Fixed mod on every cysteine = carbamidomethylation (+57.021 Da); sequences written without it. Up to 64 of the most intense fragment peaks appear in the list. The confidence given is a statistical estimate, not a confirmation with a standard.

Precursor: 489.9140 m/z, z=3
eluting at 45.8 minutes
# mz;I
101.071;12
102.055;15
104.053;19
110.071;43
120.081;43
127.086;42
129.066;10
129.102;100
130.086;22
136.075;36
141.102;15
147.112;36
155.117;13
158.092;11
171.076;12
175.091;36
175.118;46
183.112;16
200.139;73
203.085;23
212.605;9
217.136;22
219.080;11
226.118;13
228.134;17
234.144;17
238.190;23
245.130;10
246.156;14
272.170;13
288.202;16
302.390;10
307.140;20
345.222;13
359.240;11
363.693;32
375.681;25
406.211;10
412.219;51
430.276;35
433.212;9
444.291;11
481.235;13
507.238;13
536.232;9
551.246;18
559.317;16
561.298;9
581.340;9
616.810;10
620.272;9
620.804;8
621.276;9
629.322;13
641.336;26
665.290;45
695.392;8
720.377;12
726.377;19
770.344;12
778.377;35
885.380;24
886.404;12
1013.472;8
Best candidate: NIINKDGGSYVCK
ID confidence: 99%
Modified residues: only the fixed ones
Elemental formula: C62H102N18O21S
Error: +1.0 ppm
Share of listed intensity explained: 28%
Bond coverage: 7 of 12
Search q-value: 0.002
Measured neutral mass: 1466.720 Da
Assigned peaks: [(147.112, "y1"), (307.140, "y2"), (406.211, "y3"), (770.344, "y7"), (885.380, "y8"), (1013.472, "y9"), (507.238, "y9^2"), (620.804, "y11^2"), (228.134, "b2"), (129.102, "y1-H2O"), (130.086, "y1-NH3"), (200.139, "a2"), (136.075, "imm Y")]

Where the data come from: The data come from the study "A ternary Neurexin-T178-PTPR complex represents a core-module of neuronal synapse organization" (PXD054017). The study covers Mus musculus and Rattus norvegicus. Sample conditions: material: brain membrane fraction; treatment: none (input membranes); method: Q Exactive HF-X, HCD top25. Cleavage enzyme: trypsin. Peptide fragmentation: HCD.